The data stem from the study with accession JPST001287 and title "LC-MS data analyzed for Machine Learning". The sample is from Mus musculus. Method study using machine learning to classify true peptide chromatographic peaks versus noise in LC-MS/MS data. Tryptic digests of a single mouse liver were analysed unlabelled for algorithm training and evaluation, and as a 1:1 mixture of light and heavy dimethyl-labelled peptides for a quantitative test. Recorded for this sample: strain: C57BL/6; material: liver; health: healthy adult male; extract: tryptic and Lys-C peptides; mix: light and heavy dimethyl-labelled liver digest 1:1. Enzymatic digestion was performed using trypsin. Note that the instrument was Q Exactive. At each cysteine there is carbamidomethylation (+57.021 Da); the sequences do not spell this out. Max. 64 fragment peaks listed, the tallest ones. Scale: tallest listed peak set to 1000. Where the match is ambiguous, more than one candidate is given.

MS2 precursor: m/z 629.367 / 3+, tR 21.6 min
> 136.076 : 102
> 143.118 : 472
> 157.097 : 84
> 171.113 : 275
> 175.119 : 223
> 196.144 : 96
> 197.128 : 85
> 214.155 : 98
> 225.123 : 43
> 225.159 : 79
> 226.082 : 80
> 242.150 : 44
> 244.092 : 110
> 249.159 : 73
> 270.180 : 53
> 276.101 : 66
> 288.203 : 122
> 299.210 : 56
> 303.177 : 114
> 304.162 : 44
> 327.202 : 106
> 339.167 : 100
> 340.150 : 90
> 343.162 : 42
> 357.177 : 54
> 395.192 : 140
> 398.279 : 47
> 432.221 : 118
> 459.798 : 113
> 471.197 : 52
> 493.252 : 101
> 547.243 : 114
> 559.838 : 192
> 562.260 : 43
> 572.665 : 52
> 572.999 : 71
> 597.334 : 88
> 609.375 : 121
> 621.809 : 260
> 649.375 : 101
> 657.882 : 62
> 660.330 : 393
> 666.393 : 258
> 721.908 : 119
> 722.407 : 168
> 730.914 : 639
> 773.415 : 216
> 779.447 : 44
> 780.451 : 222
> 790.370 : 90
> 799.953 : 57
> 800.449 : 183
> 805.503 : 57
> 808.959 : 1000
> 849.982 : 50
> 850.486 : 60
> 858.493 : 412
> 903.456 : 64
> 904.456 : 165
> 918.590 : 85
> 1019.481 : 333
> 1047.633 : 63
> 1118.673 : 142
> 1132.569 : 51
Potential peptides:
#1 GIVGVENVAELK[+28.0313]K[+28.0313]GFNR [good]
Modifications: dimethylation on K12 and dimethylation on K13
Monoisotopic mass: 1885.0785 Da
Share of listed intensity explained: 64%
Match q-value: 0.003
Organism: Mus musculus
Neutral mass: 1885.079 Da
Order not shown by the fragments: G1-I2, G14-N16
Ion assignments: 808.959 is y14²⁺, 730.914 is y12²⁺, 143.118 is a2, 858.493 is y15²⁺, 171.113 is b2, 666.393 is y11²⁺, 175.119 is y1, 780.451 is y13²⁺, 559.838 is y9²⁺, 800.449 is y14-NH3²⁺, 722.407 is y12-NH3²⁺, 1118.673 is y9, 609.375 is y10²⁺, 721.908 is y12-H2O²⁺, 459.798 is y7²⁺, 244.092 is int EN, 327.202 is b4, 649.375 is y5, 493.252 is y4, 214.155 is int K[+28.0313]G, 918.590 is y7, 157.097 is int VG, 226.082 is int EN-H2O, 572.999 is y15³⁺+i, 1047.633 is y8, 657.882 is y11-NH3²⁺, 850.486 is y15-NH3²⁺+i, 805.503 is y6, 799.953 is y14-H2O²⁺, 299.210 is a4, 270.180 is b3, 572.665 is y15³⁺, 849.982 is y15-NH3²⁺, 343.162 is int VEN